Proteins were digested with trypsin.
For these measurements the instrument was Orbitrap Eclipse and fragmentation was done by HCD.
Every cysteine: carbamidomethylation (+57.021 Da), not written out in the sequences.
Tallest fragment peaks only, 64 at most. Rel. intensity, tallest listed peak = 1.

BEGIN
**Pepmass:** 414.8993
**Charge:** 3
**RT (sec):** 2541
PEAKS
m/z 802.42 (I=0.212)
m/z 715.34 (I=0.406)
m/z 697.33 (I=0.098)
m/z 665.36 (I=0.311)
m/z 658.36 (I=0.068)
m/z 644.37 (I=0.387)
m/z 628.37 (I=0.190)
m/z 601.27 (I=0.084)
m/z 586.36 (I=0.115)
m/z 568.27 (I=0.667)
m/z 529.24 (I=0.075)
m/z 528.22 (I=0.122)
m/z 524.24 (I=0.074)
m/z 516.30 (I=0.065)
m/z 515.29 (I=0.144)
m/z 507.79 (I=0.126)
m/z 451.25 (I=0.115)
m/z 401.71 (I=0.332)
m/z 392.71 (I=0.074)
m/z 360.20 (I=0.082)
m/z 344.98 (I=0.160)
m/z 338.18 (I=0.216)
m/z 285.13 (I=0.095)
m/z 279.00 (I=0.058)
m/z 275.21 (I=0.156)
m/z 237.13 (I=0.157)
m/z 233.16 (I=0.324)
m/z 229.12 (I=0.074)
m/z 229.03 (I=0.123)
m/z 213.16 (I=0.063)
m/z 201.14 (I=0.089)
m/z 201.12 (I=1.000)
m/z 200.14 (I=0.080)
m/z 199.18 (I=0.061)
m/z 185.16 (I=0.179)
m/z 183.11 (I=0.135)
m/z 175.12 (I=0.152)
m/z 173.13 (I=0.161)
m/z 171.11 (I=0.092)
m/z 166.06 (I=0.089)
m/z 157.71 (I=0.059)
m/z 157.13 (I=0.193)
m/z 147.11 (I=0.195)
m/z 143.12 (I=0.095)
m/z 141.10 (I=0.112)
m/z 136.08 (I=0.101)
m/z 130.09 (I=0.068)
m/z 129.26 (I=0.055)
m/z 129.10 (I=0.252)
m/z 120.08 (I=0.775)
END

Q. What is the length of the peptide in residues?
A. 10 residues long.

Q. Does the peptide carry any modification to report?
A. No, there is none to report.

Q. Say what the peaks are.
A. 120.08 Imm-F | 129.10 y1-H2O | 130.09 y1-NH3 | 147.11 y1 | 201.12 a2 | 229.12 b2 | 275.21 y2 | 392.71 y6-H2O²⁺ | 401.71 y6²⁺ | 451.25 y7²⁺ | 507.79 y8²⁺ | 665.36 y5 | 802.42 y6

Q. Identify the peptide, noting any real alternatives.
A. DLIVHFQDKK (99%)

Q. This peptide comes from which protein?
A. Vacuolar protein sorting-associated protein 8 homolog (VPS8, Q8N3P4), residues 638 to 647.